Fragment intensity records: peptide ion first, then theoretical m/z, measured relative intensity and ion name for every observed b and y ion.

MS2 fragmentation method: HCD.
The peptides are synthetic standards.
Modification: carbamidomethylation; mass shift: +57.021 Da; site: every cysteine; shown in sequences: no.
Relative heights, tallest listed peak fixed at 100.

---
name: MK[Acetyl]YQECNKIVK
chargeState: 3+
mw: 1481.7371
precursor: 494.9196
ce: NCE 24
masses: [147.113,246.181,302.153,381.221,465.217,509.771,562.747,591.303,593.275,601.403,619.289,676.356,890.476]
heights: [15.00,7.00,24.00,5.00,2.00,8.00,6.00,100.00,2.00,3.00,10.00,66.99,13.00]
label: ["y1","y2","b2","y6++","b3","y8++","b8++","y9++","b4","y5","b9++","y10++","y7"]

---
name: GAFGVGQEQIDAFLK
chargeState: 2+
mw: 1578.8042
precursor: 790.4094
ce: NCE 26
masses: [147.113,260.197,276.134,333.156,407.265,432.224,478.302,489.246,546.290,574.801,593.329,617.304,624.335,652.846,706.413,726.380,746.347,834.472,874.405,963.515,987.489,1091.573,1102.516,1148.595,1173.553,1247.663,1304.684,1320.622]
heights: [8.00,10.00,8.00,39.99,10.00,24.00,11.00,6.00,1.00,5.00,15.00,3.00,7.00,13.00,10.00,34.01,3.00,14.00,2.00,24.00,2.00,14.00,1.00,100.00,1.00,9.00,14.00,2.00]
label: ["y1","y2","b3","b4","y3","b5","y4","b6","y9++","y10++","y5","b7","y11++","y12++","y6","y13++","b8","y7","b9","y8","b10","y9","b11","y10","b12","y11","y12","b13"]

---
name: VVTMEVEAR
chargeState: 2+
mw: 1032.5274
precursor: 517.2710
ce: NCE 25
masses: [175.119,199.144,246.156,300.192,367.679,375.199,418.203,467.737,474.267,560.275,603.310,734.350,835.398,934.466]
heights: [2.00,33.01,5.00,10.00,2.00,5.00,12.00,3.00,11.00,1.00,28.00,21.00,100.00,5.00]
label: ["y1","b2","y2","b3","y6++","y3","y7++","y8++","y4","b5","y5","y6","y7","y8"]

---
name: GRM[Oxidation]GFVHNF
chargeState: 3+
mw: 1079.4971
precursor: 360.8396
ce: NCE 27
masses: [166.086,181.086,209.597,214.130,258.632,280.129,283.131,361.165,401.195,417.188,418.187,458.216,516.257,565.255,663.325,664.324,720.346]
heights: [45.95,16.21,2.70,37.84,2.70,18.92,5.40,18.92,45.95,72.95,89.21,43.24,100.00,24.33,10.81,56.74,5.40]
label: ["y1","b3++","b4++","b2","y4++","y2","b5++","b3","b7++","y3","b4","b8++","y4","b5","y5","b6","y6"]

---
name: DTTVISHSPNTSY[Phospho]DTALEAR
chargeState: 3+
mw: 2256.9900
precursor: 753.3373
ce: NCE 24
masses: [217.082,246.156,375.199,417.198,488.283,530.282,553.232,559.320,577.278,603.756,660.367,709.303,821.349,841.405,850.346,864.865,921.407,970.941,1018.424,1021.465,1105.456,1153.548]
heights: [13.00,5.00,12.00,12.00,15.00,4.00,10.00,16.00,11.00,20.00,14.00,7.00,7.00,4.00,13.00,52.98,100.00,50.00,22.00,48.00,16.00,5.00]
label: ["b2","y2","y3","b4","y4","b5","y9++","y5","b11++","y10++","y6","y12++","y14++","b8","b15++","y15++","y16++","y17++","y8","y18++","y9","b11"]

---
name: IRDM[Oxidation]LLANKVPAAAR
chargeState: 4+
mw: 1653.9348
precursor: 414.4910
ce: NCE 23
masses: [175.119,243.145,246.156,266.631,270.192,292.679,299.847,317.193,323.173,337.542,356.727,379.715,385.219,388.230,390.894,413.748,415.234,449.267,485.283,505.809,514.624,532.255,536.303,562.351,584.352,585.837,645.339,712.446,758.423,829.460,943.503]
heights: [3.00,31.01,3.00,11.00,2.00,1.00,1.00,13.00,11.00,2.00,6.00,7.00,3.00,12.00,1.00,13.00,3.00,79.00,100.00,33.01,3.00,29.00,6.00,3.00,15.00,17.00,52.00,3.00,5.00,3.00,4.00]
label: ["y1","y5++","y2","b4++","b2","y6++","y9+++","y3","b5++","y10+++","y7++","b6++","b3","y4","b10+++","y8++","b7++","y9++","y5","y10++","y14+++","b4","b9++","y11++","y6","b10++","b5","y7","b6","b7","b8"]

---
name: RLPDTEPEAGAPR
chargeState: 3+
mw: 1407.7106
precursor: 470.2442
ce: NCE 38
masses: [175.119,270.192,272.172,343.209,349.185,400.230,471.267,482.272,583.320,600.310,697.363,712.362,938.458]
heights: [9.00,24.00,15.00,6.00,18.99,49.00,100.00,72.02,32.01,58.01,54.98,58.98,4.00]
label: ["y1","b2","y2","y3","y7++","y4","y5","b4","b5","y6","y7","b6","b8"]

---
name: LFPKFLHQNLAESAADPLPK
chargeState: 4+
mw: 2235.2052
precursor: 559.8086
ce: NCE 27
masses: [147.113,227.655,244.166,261.160,285.168,320.687,356.205,357.250,399.721,413.573,437.252,454.302,480.266,486.307,506.292,509.277,563.314,569.329,619.856,640.366,655.374,659.358,711.404,719.896,745.884,763.412,798.436,798.930,834.449,891.962,927.478,998.515]
heights: [3.00,20.00,56.01,23.00,6.00,3.00,5.00,4.00,6.00,2.00,2.00,100.00,2.00,1.00,2.00,2.00,30.00,37.01,33.01,81.98,36.01,2.00,23.00,37.99,3.00,25.00,26.00,9.00,3.00,4.00,8.00,1.00]
label: ["y1","y4++","y2","b2","y5++","y6++","y7++","y3","y8++","b10+++","b11+++","y4","b12+++","b4","b8++","b13+++","b9++","y5","b10++","y6","b11++","y18+++","y7","b12++","y14++","b13++","y8","b14++","b15++","b16++","y9","y10"]

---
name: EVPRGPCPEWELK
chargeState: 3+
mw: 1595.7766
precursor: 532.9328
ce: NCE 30
masses: [147.113,229.118,260.197,389.239,401.211,575.319,636.314,684.840,704.361,801.414,961.445,1115.519]
heights: [5.00,5.00,8.00,2.00,10.00,9.00,3.00,100.00,3.00,33.01,1.00,2.00]
label: ["y1","b2","y2","y3","y6++","y4","y10++","y11++","y5","y6","y7","y9"]

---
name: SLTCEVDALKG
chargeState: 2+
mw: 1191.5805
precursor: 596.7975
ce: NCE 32
masses: [201.123,204.134,302.171,317.218,388.255,446.216,462.202,496.740,503.282,591.244,602.351,731.393,805.340,876.377,891.424,992.472]
heights: [89.99,68.02,20.00,16.00,27.00,21.00,2.00,29.00,31.01,2.00,34.01,58.01,2.00,2.00,58.01,100.00]
label: ["b2","y2","b3","y3","y4","y8++","b4","y9++","y5","b5","y6","y7","b7","b8","y8","y9"]

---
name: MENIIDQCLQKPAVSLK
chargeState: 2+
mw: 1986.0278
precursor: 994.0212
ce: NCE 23
masses: [147.113,260.197,347.229,375.133,446.297,488.217,601.301,614.387,716.328,742.482,750.416,863.980,870.541,1004.418,1117.502,1143.655,1245.560,1271.714,1373.655,1386.741,1499.825]
heights: [8.00,7.00,66.02,30.00,13.00,56.01,9.00,100.00,43.99,42.99,25.00,46.00,11.00,10.00,12.00,22.00,27.00,52.00,22.00,50.98,23.00]
label: ["y1","y2","y3","b3","y4","b4","b5","y6","b6","y7","y13++","y15++","y8","b8","b9","y10","b10","y11","b11","y12","y13"]

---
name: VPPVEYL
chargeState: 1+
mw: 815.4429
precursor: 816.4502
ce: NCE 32
masses: [132.102,197.128,294.181,295.165,393.250,424.208,522.292,620.329,685.356]
heights: [25.00,100.00,18.01,14.00,7.00,7.00,9.00,62.01,9.00]
label: ["y1","b2","b3","y2","b4","y3","b5","y5","b6"]